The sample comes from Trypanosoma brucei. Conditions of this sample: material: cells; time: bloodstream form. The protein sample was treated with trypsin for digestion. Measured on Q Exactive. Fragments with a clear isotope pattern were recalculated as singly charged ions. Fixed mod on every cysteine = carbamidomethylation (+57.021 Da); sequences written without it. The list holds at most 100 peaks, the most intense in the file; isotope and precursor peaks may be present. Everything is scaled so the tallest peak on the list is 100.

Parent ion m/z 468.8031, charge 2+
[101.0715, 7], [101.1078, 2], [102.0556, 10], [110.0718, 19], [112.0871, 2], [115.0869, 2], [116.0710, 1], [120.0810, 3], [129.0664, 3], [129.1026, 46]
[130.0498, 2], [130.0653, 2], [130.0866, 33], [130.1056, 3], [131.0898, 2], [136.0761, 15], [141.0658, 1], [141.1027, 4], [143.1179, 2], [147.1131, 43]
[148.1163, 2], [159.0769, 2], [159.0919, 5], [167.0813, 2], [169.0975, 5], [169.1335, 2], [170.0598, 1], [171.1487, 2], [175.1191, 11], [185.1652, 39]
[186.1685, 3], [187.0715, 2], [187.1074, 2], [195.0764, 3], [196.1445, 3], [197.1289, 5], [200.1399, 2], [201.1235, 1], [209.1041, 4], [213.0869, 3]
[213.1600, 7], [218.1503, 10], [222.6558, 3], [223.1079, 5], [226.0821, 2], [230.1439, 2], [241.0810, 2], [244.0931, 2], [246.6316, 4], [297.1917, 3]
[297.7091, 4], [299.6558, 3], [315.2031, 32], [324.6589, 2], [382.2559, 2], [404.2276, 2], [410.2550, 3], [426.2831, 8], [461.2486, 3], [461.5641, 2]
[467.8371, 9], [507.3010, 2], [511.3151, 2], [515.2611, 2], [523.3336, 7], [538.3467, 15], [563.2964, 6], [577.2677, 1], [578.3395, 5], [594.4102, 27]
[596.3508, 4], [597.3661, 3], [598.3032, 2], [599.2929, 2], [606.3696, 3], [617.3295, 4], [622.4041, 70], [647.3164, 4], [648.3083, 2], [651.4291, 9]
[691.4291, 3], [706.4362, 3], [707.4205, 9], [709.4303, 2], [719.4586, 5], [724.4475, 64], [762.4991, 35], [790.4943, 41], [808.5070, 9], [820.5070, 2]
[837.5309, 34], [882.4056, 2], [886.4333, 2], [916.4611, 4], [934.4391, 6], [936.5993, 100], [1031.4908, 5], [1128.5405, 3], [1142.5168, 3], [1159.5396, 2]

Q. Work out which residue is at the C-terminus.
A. Lysine [K].

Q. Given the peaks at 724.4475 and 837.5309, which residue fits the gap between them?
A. It works out to 113.0834, which fits leucine or isoleucine (L/I) (residue mass 113.0841).

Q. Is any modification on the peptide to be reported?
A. No modifications to list.

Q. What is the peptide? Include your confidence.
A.
1) VIGRPVPAK | firm, 99%

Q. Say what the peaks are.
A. 101.1078 (immonium K), 112.0871 (immonium R-NH3), 129.1026 (y(1)-H2O), 130.0866 (y(1)-NH3), 131.0898 (y(1)-NH3 M+1), 141.1027 (internal PA-CO), 147.1131 (y(1)), 148.1163 (y(1) M+1), 169.0975 (internal PA), 169.1335 (internal PV-CO), 185.1652 (a(2)), 186.1685 (a(2) M+1), 197.1289 (internal PV), 200.1399 (y(2)-H2O), 201.1235 (y(2)-NH3), 213.1600 (b(2)), 218.1503 (y(2)), 297.1917 (y(3)-H2O), 315.2031 (y(3)), 410.2550 (internal GRPV), 426.2831 (b(4)), 523.3336 (b(5)), 594.4102 (a(6)), 622.4041 (b(6)), 707.4205 (y(7)-NH3), 719.4586 (b(7)), 724.4475 (y(7)), 762.4991 (a(8)), 790.4943 (b(8)), 820.5070 (y(8)-NH3), 837.5309 (y(8)), 936.5993 (precursor)

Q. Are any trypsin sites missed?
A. Missed sites: 0.

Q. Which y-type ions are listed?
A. y1, y2, y3, y7 and y8.

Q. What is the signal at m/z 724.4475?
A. The ion y(7) gives the peak at m/z 724.4475; it corresponds to the last 7 residues (GRPVPAK), charge 1+.

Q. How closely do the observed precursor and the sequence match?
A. Calculation gives m/z 468.8031, hence an error of 0.0 ppm.